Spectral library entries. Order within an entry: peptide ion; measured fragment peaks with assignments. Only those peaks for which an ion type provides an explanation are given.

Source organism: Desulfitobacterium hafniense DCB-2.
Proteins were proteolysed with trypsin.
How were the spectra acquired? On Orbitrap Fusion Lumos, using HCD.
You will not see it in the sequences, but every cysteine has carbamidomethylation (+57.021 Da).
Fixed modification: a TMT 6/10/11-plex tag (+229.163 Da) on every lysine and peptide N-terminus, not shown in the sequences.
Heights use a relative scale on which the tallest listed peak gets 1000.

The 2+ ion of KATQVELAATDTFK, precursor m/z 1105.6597
230.171/1000 (intact tag),
359.251/26 (y1-NH3),
376.278/368 (y1),
523.347/220 (y2),
559.436/182 (a1),
587.431/445 (b1),
614.891/105 (b7++),
624.395/461 (y3),
630.474/104 (a2),
650.409/75 (b8++),
658.469/216 (b2),
685.926/26 (b9++),
731.522/83 (a3),
739.422/117 (y4),
741.507/34 (b3-H2O),
759.517/135 (b3),
840.471/126 (y5),
859.581/133 (a4),
887.576/417 (b4),
911.508/120 (y6),
958.650/123 (a5),
982.545/162 (y7),
986.645/235 (b5),
1087.694/115 (a6),
1095.629/100 (y8),
1096.647/65 (prec-H2O++),
1115.688/531 (b6),
1200.781/55 (a7),
1224.675/78 (y9),
1228.773/234 (b7),
1271.814/31 (a8),
1299.808/213 (b8),
1323.740/47 (y10),
1370.846/105 (b9),
1552.844/51 (y12),
1568.906/27 (b11-H2O),
1586.920/155 (b11)
Certainty: 99%

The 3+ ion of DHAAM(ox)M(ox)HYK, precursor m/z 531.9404
110.072/838 (imm(H)),
136.077/353 (imm(Y)),
230.172/402 (intact tag),
241.634/170 (b2++),
277.152/225 (b3++),
312.670/311 (b4++),
338.705/270 (y3++),
345.199/155 (b1),
376.278/738 (y1),
482.261/203 (b2),
539.343/1000 (y2),
553.297/236 (b3),
624.334/186 (b4),
676.404/230 (y3),
707.374/198 (b5-CH4SO)
Certainty: 99%

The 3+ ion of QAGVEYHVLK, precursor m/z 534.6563
102.056/31 (imm(E)),
110.072/647 (imm(H)),
136.077/300 (imm(Y)),
209.141/107 (HV-CO internal),
230.172/176 (intact tag),
237.137/74 (HV internal),
273.137/60 (YH-CO internal),
301.132/91 (YH internal),
330.237/36 (a1),
358.232/123 (b1),
363.251/91 (y4++),
376.279/385 (y1),
400.202/31 (YHV internal),
401.275/15 (a2),
429.270/87 (b2),
430.176/20 (EYH internal),
444.783/14 (y5++),
486.292/282 (b3),
489.364/1000 (y2),
507.769/124 (b7++),
557.304/20 (b8++),
557.366/110 (a4),
557.805/24 (b8++ isotope),
585.362/340 (b4),
588.434/648 (y3),
686.410/124 (a5),
697.379/10 (b5-NH3),
714.405/989 (b5),
725.494/115 (y4),
849.474/160 (a6),
859.459/16 (b6-H2O),
877.470/621 (b6),
888.559/27 (y5),
1014.530/20 (b7),
1017.602/12 (y6)
Certainty: 99%